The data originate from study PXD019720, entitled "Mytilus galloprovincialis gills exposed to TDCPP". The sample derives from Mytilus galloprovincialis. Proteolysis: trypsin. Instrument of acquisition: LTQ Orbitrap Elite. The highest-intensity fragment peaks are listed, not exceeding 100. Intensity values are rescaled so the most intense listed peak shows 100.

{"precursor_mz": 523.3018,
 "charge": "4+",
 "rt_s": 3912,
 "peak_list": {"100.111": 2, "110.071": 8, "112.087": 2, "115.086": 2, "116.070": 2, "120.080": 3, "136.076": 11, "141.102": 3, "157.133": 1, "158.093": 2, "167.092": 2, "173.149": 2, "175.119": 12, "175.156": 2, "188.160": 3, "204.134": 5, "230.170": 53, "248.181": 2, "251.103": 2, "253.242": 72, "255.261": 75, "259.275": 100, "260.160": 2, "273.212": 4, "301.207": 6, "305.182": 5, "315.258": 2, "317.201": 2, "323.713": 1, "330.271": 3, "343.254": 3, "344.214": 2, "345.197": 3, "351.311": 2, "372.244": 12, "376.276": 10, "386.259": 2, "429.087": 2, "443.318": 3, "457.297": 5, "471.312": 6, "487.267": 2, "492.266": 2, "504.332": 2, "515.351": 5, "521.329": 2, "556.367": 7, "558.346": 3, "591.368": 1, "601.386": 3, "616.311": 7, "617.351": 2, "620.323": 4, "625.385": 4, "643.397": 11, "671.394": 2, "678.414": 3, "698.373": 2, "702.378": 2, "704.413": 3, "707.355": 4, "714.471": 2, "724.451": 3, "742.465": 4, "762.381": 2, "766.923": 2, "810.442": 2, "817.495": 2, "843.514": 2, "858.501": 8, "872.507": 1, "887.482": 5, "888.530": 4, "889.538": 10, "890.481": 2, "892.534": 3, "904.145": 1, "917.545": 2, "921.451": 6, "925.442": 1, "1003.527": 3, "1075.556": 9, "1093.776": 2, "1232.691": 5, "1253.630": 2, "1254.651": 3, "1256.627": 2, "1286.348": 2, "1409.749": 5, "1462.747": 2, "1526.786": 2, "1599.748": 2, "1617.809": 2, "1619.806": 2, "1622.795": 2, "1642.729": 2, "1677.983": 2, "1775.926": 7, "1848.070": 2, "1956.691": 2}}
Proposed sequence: (tmt)-AAVSSK(tmt)DDYYK(tmt)R (90%)
Mods: a TMT 6/10/11-plex tag on the N-terminus, a TMT 6/10/11-plex tag on K6 and a TMT 6/10/11-plex tag on K11 | Molecular formula: C85[13C]12H155N20[15N]3O27 | Error: +0.2 ppm | Intensity explained: 22% | Backbone bonds with an ion: 8 of 11 | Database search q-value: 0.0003 | Protein: Protein TBATA (MGAL_10B048686, A0A8B6BVV3) | Residues: 276-287 | Taxon: Mytilus galloprovincialis | Measured neutral mass: 2089.178 Da | Residues whose order the peaks leave open: S5-D7, Y10-K11
Peaks accounted for: 175.119 = y1+ | 858.501 = y4+ | 487.267 = y5++ | 766.923 = y8++ | 810.442 = y9++ | 301.207 = b1+ | 372.244 = b2+ | 471.312 = b3+ | 558.346 = b4+ | 1232.691 = b8+ | 698.373 = b9++ | 158.093 = y1-NH3+ | 515.351 = y2-NH3+ | 678.414 = y3-NH3+ | 273.212 = a1+ | 443.318 = a3+ | 112.087 = Imm-R-NH3 | 136.076 = Imm-Y | 230.170 = tag ion